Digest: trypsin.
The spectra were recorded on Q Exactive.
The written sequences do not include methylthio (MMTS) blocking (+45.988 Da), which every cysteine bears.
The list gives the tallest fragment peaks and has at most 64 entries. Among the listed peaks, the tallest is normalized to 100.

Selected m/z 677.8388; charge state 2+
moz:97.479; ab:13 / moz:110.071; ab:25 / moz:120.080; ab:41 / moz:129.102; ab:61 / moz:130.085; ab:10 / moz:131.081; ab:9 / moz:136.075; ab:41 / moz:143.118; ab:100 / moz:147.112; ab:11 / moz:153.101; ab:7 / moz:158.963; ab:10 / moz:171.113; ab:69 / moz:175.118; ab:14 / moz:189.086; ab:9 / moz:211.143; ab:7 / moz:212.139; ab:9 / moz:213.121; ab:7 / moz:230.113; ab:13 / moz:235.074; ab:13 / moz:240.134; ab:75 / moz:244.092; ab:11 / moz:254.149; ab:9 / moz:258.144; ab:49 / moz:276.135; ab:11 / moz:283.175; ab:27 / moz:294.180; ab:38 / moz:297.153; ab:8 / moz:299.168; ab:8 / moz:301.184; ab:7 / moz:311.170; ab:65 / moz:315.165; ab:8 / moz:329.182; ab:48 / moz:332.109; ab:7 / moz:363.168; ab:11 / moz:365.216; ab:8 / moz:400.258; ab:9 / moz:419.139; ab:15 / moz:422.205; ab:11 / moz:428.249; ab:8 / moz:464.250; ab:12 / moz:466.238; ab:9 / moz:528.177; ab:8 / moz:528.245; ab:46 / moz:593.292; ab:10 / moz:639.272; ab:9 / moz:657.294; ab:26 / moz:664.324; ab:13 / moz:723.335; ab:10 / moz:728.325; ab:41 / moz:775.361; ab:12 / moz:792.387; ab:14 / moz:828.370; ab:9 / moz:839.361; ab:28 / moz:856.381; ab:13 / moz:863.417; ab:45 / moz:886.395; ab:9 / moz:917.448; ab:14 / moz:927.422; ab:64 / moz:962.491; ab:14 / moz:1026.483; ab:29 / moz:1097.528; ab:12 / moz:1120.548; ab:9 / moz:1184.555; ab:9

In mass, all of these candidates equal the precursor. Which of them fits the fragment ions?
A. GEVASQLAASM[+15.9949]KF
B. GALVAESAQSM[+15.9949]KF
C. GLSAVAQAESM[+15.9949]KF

GLSAVAQAESM[+15.9949]KF, listed as C. Number of matched b and y ions: 2 for A, 2 for B and 13 for C.

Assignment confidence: almost certain, 99%
What each peak is:
- 294.18: y2 +KF
- 528.25: y4 +SM[+15.9949]
- 657.29: y5 +E
- 728.33: y6 +A
- 856.38: y7 +Q
- 927.42: y8 +A
- 1026.48: y9 +V
- 1097.53: y10 +A
- 1184.56: y11 +S
- 171.11: b2 +GL
- 258.14: b3 +S
- 329.18: b4 +A
- 428.25: b5 +V
- 464.25: y4-CH4SO
- 593.29: y5-CH4SO
- 639.27: y5-H2O
- 664.32: y6-CH4SO
- 792.39: y7-CH4SO
- 839.36: y7-NH3
- 863.42: y8-CH4SO
- 962.49: y9-CH4SO
- 153.10: b2-H2O
- 240.13: b3-H2O
- 311.17: b4-H2O
- 143.12: a2
- 301.18: a4
- 235.07: int SM[+15.9949]
- 276.14: int M[+15.9949]K
- 299.17: int VAQ
- 363.17: int SM[+15.9949]K
- 120.08: immonium F